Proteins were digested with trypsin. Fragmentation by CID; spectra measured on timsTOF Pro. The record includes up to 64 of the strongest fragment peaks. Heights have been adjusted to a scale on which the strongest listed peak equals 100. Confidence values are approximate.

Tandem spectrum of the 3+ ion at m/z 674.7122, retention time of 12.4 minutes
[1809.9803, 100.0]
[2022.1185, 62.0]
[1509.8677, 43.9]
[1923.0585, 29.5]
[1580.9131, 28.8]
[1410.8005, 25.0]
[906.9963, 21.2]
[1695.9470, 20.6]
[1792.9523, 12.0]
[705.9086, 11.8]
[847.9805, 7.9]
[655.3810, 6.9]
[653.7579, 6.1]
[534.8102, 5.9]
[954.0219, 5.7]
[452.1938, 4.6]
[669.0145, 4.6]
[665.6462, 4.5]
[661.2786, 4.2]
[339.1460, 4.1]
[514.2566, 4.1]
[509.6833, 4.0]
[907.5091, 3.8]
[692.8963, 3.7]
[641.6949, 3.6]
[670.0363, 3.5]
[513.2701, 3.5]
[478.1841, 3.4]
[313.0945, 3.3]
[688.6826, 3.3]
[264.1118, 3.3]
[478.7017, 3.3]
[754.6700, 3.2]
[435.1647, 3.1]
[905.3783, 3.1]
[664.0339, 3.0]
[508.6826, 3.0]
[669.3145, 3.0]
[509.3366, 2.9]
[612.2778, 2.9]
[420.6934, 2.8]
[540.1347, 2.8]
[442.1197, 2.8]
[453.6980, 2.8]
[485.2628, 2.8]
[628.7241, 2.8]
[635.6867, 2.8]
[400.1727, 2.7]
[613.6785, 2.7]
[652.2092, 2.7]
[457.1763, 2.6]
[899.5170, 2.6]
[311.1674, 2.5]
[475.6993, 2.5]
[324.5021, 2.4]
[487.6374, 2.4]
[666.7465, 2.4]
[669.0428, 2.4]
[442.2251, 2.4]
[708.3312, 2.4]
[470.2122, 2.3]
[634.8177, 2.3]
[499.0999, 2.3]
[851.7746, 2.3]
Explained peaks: 442.23 is b4 | 513.27 is b5 | 534.81 is y9^2+ | 641.69 is y17^3+ | 655.38 is y11^2+ | 669.04 is prec-NH3^3+ | 705.91 is y12^2+ | 847.98 is y15^2+ | 1410.80 is y12 | 1509.87 is y13 | 1580.91 is y14 | 1792.95 is y16-NH3 | 1809.98 is y16 | 1923.06 is y17 | 2022.12 is prec
Best match: VLDNAVTQIRPLQQ(deam)QGIK
Probability correct: 0.30
Competing matches: VLDNAVTQIRPLQ(deam)QQGIK (confidence 0.30); VLDNAVTQIRPLQQQ(deam)GIK (confidence 0.25); other (confidence 0.15)
Neutral mass: 2021.115 Da